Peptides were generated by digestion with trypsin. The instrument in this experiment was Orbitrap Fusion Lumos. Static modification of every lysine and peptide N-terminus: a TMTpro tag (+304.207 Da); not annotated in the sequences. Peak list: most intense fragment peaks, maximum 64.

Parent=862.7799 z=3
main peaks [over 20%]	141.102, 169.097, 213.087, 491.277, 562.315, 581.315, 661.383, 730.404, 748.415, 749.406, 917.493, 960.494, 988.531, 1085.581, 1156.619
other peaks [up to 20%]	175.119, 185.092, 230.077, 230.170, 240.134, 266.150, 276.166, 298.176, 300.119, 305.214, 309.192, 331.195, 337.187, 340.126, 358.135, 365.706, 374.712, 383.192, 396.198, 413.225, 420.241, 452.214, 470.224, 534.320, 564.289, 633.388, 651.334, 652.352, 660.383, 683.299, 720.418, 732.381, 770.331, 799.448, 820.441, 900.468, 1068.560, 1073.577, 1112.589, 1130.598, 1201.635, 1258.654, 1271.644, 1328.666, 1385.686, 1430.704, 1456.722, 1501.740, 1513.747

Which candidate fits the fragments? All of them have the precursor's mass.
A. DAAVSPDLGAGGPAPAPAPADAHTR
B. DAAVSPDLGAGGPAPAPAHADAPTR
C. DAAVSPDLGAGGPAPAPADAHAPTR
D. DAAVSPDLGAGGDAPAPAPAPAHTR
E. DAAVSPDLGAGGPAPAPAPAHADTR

Best fit: D
b and y ions that find a matching peak: 18 for A, 17 for B, 19 for C, 28 for D and 17 for E.

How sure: almost certain, 99%
Marked peaks:
661.383 → b4
1085.581 → y11
748.415 → b5
917.493 → y9
562.315 → b3
581.315 → y5
960.494 → b7
213.087 → PD internal
169.097 → AP internal
730.404 → b5-H2O
749.406 → y7
988.531 → y10
1156.619 → y12
491.277 → b2
141.102 → AP-CO internal
420.241 → b1
300.119 → SPD internal
820.441 → y8
1073.577 → b8
337.187 → APAP internal
1385.686 → y15
564.289 → y5-NH3
633.388 → a4
230.077 → GGD internal
1130.598 → b9
1513.747 → y17
652.352 → y6
383.192 → PDLG internal
1430.704 → b13
1068.560 → y11-NH3
266.150 → PAP internal
534.320 → a3
900.468 → y9-NH3
276.166 → y2
175.119 → y1
732.381 → y7-NH3
240.134 → APA internal
720.418 → a5
1201.635 → b10
1328.666 → y14
413.225 → y3
1271.644 → y13
1501.740 → b14
396.198 → y3-NH3
1456.722 → y16
185.092 → SP internal
1258.654 → b11
305.214 → intact tag
1112.589 → b9-H2O